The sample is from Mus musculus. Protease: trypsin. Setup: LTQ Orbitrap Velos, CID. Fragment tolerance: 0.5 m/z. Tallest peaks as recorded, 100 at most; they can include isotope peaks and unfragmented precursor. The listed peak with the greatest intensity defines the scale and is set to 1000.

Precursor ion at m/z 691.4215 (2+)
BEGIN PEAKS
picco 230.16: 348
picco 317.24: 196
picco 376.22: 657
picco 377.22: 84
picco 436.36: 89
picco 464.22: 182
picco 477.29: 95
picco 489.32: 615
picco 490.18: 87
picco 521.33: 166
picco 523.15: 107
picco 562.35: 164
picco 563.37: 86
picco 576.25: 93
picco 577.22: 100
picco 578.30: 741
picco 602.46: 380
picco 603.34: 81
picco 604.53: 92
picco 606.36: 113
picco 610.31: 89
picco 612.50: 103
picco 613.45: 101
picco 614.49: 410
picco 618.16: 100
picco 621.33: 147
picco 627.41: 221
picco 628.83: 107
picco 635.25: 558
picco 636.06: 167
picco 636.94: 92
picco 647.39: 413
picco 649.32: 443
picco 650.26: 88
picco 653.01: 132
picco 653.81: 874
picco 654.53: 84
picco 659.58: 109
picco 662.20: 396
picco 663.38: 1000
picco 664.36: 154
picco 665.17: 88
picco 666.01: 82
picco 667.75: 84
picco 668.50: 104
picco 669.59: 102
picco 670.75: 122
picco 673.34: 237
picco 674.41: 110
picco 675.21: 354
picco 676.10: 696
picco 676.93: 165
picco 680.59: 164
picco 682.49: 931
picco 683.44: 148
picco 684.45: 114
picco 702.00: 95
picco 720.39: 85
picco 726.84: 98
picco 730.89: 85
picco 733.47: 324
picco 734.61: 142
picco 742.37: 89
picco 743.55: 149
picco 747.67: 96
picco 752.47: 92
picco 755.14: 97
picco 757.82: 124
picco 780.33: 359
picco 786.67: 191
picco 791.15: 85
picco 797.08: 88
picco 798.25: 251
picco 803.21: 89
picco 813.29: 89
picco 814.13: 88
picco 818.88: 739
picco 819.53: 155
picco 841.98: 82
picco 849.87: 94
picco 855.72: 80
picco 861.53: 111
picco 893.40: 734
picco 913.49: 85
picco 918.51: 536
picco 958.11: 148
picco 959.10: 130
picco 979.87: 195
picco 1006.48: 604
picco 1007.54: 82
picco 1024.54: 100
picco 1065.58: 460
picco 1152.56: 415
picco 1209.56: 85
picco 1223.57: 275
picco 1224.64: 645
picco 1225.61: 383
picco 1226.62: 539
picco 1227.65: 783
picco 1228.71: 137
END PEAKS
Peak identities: 376.22 y_1+ +K(+229.16) | 489.32 y_2+ +L | 602.46 y_3+ +L | 733.47 y_4+ +M | 861.53 y_5+ +Q | 918.51 y_6+ +G | 1065.58 y_7+ +F | 317.24 b_1+ +(+229.16)-S | 464.22 b_2+ +F | 521.33 b_3+ +G | 649.32 b_4+ +Q | 780.33 b_5+ +M | 893.40 b_6+ +L | 1006.48 b_7+ +L | 682.49 p-H2O++ | 377.22 y_1+ isotope | 490.18 y_2+ isotope | 603.34 y_3+ isotope | 650.26 b_4+ isotope | 734.61 y_4+ isotope | 1007.54 b_7+ isotope
ID: (+229.16)-SFGQMLLK(+229.16), almost certain, 99%
Mods: a TMT 6/10/11-plex tag on the N-terminus and a TMT 6/10/11-plex tag on K8 | Chemical formula: C58[13C]8H110N12[15N]2O15S | Explained intensity: 30% | Cleavages seen: 7 of 7 | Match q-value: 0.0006 | Source protein: Centromere/kinetochore protein zw10 homolog (Zw10, O54692) | Location: 243-250 | Order taken from the database: none